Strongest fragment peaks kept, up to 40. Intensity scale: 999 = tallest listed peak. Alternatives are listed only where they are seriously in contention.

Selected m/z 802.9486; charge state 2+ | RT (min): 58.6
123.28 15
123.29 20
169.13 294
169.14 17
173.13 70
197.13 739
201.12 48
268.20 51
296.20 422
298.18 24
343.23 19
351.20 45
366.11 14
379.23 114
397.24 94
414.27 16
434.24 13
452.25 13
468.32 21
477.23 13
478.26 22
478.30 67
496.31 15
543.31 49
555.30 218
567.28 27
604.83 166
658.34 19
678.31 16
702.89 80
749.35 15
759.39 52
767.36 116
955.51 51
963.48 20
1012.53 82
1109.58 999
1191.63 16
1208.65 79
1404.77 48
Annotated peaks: 169.13: int VP-28, 173.13: a2, 197.13: int VP, 201.12: b2, 296.20: int VPV, 298.18: b3, 343.23: y3, 351.20: int VPGP, 379.23: b4-18, 397.24: b4, 414.27: y4, 452.25: int PGPVT, 468.32: a5, 478.26: y9^2, 478.30: b5-18, 496.31: b5, 543.31: y5, 555.30: y11^2, 567.28: int PGPVTD, 604.83: y12^2, 658.34: y6, 702.89: y14^2, 759.39: y7, 955.51: y9, 1012.53: y10, 1109.58: y11, 1191.63: b12, 1208.65: y12, 1404.77: y14
Possible identities:
1. TVPVVPGPVTDEAPVK - 99%
Formula: C73H121N17O23
Calculated monoisotopic mass: 1603.8821 Da
Cleavages seen: 11 of 15
Protein: Protein-export membrane protein SecG (THSYN_24485, A0A2K8UEB8)
Observed mass: 1603.883 Da
Order not shown by the fragments: T1-V2, P8-V9, P14-K16

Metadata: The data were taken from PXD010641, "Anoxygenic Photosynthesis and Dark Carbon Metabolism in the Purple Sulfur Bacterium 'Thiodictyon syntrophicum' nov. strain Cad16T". organism=Candidatus Thiodictyon syntrophicum str. Cad16. Conditions of this sample: strain: Cad16T; genome: GCA_002813775.1; material: cells from in situ dialysis bag culture; medium: autotrophic Pfennig's medium II; setting: Lake Cadagno chemocline, in situ. The sample was digested using trypsin. Data were collected with HCD fragmentation on Q Exactive.